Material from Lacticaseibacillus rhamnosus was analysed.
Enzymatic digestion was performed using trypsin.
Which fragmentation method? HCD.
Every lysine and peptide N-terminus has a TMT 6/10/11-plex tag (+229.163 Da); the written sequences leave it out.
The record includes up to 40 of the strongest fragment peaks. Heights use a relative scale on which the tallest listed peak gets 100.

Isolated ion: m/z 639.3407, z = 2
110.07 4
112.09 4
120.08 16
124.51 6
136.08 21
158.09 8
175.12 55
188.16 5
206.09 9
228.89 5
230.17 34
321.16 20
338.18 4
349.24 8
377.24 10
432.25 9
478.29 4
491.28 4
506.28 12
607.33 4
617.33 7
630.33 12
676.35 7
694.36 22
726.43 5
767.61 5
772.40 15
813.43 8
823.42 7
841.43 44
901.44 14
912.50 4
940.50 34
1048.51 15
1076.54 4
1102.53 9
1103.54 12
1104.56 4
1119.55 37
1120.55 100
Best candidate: FETSFVYR - secure, 99%
Calculated mass: 1276.6655 Da; Neutral mass: 1276.667 Da; Stretches of unproven order: none
Marked peaks:
112.09,immonium R-NH3
120.08,immonium F
136.08,immonium Y
158.09,y1-NH3
175.12,y1
230.17,intact tag
321.16,y2-NH3
338.18,y2
349.24,a1
377.24,b1
478.29,a2
506.28,b2
607.33,b3
630.33,precursor-H2O^2
676.35,b4-H2O
694.36,b4
772.40,y6
813.43,a5
823.42,b5-H2O
841.43,b5
901.44,y7
912.50,a6
940.50,b6